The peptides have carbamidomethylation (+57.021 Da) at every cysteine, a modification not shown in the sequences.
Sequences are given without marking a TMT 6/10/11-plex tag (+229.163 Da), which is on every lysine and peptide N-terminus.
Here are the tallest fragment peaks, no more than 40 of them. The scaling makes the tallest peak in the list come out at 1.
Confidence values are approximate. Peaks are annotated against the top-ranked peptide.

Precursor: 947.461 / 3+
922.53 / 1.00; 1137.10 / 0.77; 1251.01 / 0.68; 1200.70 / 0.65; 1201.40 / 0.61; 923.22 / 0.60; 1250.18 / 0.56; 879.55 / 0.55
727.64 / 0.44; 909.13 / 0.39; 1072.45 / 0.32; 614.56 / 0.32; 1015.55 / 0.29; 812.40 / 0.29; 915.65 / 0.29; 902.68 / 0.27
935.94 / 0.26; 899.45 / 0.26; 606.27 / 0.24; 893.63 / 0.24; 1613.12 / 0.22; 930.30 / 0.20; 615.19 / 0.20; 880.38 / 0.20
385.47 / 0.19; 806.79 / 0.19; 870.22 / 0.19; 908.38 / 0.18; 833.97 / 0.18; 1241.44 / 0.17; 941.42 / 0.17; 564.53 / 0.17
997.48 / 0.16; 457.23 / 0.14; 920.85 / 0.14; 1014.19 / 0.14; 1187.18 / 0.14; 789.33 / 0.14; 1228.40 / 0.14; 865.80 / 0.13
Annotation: 997.48 y8, 806.79 y14^2, 457.23 b7^2, 564.53 b9^2, 1228.40 b10, 614.56 b10^2, 727.64 b12^2, 922.53 b16^2, 1015.55 b17^2, 1072.45 b18^2, 1200.70 b20^2, 1250.18 b21^2, 879.55 b22^3, 812.40 b14-18^2, 1241.44 b21-18^2 or b21-17^2, 941.42 prec-18^3
First choice: GDRPDAASQTPQTSSDWLEQVHSV
Assignment confidence: very likely
Competing matches: nothing close
Formula: C117[13C]4H187N34[15N]O44
Theoretical neutral mass: 2839.3576 Da
Bond coverage: 10 of 23
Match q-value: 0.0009
From protein: Ankyrin repeat and IBR domain-containing protein 1 (Ankib1, Q6ZPS6)
Organism: Mus musculus

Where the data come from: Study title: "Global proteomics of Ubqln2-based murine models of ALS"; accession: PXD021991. Organisms in this study: Homo sapiens and Mus musculus. The study asks how loss or mutation of the proteasome shuttle UBQLN2, linked to familial ALS/FTD, changes the proteome of mouse neural tissue. This dataset is one TMT10-plex of hippocampus from Ubqln2 knockout and wild-type littermate male mice. It was split into 12 high-pH reversed-phase fractions, each analysed by SPS-MS3. Sample conditions: material: hippocampus; tmt channels: Ubqln2 knockout and wild type littermates mixed; method: TMT10-plex SPS-MS3, Orbitrap Fusion; fraction: 7. The proteins were cleaved with trypsin. Fragment ions were generated by CID. Fragments were measured at unit resolution, so match them within 0.5 m/z.